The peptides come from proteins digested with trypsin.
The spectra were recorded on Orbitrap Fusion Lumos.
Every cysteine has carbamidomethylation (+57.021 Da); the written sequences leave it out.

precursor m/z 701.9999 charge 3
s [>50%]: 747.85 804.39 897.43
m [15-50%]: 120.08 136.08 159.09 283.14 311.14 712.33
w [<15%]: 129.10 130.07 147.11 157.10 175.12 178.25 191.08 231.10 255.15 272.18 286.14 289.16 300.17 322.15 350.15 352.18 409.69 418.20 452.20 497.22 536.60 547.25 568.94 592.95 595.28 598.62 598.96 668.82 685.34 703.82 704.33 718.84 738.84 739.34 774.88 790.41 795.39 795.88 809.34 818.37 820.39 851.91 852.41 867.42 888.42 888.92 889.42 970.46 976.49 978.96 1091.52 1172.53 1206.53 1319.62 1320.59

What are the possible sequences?
* FYWLASFQKDDREENR (99%)

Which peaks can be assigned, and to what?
{"897.43": "y14^2+", "747.85": "y12^2+", "804.39": "y13^2+", "283.14": "a2", "159.09": "imm W", "712.33": "y11^2+", "136.08": "imm Y", "120.08": "imm F", "311.14": "b2", "978.96": "y15^2+", "409.69": "y6^2+", "497.22": "b3", "889.42": "y14-17^2+ 13C", "289.16": "y2", "668.82": "y10^2+", "739.34": "y12-17^2+", "888.92": "y14-17^2+", "272.18": "WL-28 internal", "598.96": "y14^3+ 13C", "350.15": "YW internal", "175.12": "y1", "888.42": "y14-18^2+", "818.37": "y6", "795.88": "y13-17^2+", "598.62": "y14^3+", "300.17": "WL internal", "795.39": "y13-18^2+", "322.15": "YW-28 internal", "703.82": "y11-17^2+", "352.18": "y5^2+", "595.28": "y9^2+", "418.20": "y3", "547.25": "y4", "536.60": "y13^3+", "970.46": "y15-17^2+", "738.84": "y12-18^2+", "1172.53": "y9-17", "685.34": "y5-18"}